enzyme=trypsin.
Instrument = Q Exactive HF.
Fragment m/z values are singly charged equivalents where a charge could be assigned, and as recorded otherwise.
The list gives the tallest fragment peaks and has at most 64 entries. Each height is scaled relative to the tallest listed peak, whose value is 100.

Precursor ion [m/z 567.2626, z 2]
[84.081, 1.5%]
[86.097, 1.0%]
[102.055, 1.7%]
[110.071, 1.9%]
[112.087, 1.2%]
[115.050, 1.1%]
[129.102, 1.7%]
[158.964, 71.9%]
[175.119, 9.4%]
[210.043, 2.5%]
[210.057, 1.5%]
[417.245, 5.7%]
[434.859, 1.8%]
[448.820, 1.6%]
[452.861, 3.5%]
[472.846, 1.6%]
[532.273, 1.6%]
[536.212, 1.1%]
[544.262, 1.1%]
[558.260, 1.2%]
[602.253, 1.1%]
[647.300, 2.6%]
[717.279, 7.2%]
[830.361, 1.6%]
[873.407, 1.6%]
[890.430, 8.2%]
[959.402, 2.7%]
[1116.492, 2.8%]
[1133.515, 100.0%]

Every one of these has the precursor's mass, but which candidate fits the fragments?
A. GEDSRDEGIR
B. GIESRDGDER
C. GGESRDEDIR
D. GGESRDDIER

GGESRDDIER, listed as D. Matching b and y ions: 2 for A, 3 for B, 7 for C and 10 for D.

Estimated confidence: almost certain, 99%
Assignments: imm L/I (86.097); imm E (102.055); imm R-NH3 (112.087); b2 (115.050); y1 (175.119); y3 (417.245); y4 (532.273); p-H2O^2 (558.260); b6 (602.253); y5 (647.300); b7 (717.279); b8 (830.361); y7-NH3 (873.407); y7 (890.430); b9 (959.402); p (1133.515)